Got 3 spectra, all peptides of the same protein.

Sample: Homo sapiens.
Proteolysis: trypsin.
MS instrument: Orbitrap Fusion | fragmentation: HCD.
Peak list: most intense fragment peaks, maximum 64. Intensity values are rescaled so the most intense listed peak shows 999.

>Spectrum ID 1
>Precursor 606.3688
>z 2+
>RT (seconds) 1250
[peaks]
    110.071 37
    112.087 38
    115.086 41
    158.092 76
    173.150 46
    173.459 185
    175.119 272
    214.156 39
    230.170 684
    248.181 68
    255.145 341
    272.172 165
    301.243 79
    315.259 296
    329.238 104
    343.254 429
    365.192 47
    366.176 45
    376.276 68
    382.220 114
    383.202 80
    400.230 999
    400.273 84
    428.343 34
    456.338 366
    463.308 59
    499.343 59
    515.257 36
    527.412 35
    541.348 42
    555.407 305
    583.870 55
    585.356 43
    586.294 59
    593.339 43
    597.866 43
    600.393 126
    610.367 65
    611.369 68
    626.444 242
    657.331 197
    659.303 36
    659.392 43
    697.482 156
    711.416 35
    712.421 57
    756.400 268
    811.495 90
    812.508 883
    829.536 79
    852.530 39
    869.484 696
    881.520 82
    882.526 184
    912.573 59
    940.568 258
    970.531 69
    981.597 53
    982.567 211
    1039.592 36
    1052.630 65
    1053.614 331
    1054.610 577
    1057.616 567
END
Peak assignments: 175.119 = y1, 272.172 = y2, 400.230 = y3, 515.257 = y4, 586.294 = y5, 657.331 = y6, 756.400 = y7, 869.484 = y8, 343.254 = b1, 456.338 = b2, 555.407 = b3, 626.444 = b4, 697.482 = b5, 812.508 = b6, 940.568 = b7, 158.092 = y1-NH3, 255.145 = y2-NH3, 382.220 = y3-H2O, 383.202 = y3-NH3, 315.259 = a1, 428.343 = a2, 527.412 = a3, 912.573 = a7, 112.087 = imm R-NH3, 230.170 = whole tag
Peptide call: (tmt)-ILVAADQPR
Chance of being right: 0.99
Not ruled out: none in contention

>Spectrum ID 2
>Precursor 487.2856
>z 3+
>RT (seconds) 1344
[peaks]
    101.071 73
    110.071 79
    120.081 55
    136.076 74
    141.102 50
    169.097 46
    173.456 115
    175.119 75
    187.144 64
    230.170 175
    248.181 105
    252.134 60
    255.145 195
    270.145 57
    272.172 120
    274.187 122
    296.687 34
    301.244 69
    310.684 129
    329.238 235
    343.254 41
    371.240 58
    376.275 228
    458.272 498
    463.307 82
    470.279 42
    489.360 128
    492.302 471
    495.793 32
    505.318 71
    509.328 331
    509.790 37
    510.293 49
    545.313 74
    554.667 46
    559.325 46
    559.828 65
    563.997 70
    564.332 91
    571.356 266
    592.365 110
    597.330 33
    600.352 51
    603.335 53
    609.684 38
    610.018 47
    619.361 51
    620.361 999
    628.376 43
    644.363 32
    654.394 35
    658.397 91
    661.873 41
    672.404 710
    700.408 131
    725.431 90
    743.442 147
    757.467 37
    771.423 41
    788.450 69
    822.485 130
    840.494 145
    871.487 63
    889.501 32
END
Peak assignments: 175.119 = y1, 272.172 = y2, 371.240 = y3, 458.272 = y4, 571.356 = y5, 672.404 = y6, 743.442 = y7, 840.494 = y8, 329.238 = b1, 492.302 = b2, 620.361 = b3, 788.450 = b5, 889.501 = b6, 255.145 = y2-NH3, 654.394 = y6-H2O, 725.431 = y7-H2O, 822.485 = y8-H2O, 603.335 = b3-NH3, 771.423 = b5-NH3, 871.487 = b6-H2O, 301.244 = a1, 592.365 = a3, 141.102 = int PA-CO, 169.097 = int PA, 252.134 = int PAT-H2O, 270.145 = int PAT, 101.071 = imm Q, 136.076 = imm Y, 230.170 = whole tag
Peptide call: (tmt)-VYQPATISVPR
Chance of being right: 0.99
Not ruled out: none in contention

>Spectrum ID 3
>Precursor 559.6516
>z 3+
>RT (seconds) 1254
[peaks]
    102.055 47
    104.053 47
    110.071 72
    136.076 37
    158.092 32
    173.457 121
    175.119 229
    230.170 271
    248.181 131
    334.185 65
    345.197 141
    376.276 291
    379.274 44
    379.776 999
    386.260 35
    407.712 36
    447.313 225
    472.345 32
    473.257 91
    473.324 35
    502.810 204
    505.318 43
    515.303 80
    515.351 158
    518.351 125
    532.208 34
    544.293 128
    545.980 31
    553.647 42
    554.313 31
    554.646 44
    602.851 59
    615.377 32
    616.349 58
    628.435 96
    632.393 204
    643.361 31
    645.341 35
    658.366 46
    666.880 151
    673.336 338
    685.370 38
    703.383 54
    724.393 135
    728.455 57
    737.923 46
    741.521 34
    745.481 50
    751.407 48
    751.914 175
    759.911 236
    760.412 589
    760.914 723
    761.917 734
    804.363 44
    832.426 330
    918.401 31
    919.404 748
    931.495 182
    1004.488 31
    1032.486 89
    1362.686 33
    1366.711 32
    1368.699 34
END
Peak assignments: 175.119 = y1, 379.776 = y4++, 502.810 = y6++, 602.851 = y8++, 666.880 = y9++, 345.197 = b1, 473.257 = b2, 544.293 = b3, 673.336 = b4, 919.404 = b6, 1032.486 = b7, 751.914 = b9++, 158.092 = y1-NH3, 515.351 = y2-NH3, 628.435 = y3-NH3, 741.521 = y4-NH3, 658.366 = y9-NH3++, 645.341 = a4, 1004.488 = a7, 553.647 = precursor-H2O+++, 102.055 = imm E, 104.053 = imm M, 230.170 = whole tag
Peptide call: (tmt)-DQAEMDLIK(tmt)R
Chance of being right: 0.99
Not ruled out: none in contention

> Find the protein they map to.
Dynein axonemal heavy chain 3 (DNAH3, Q8TD57).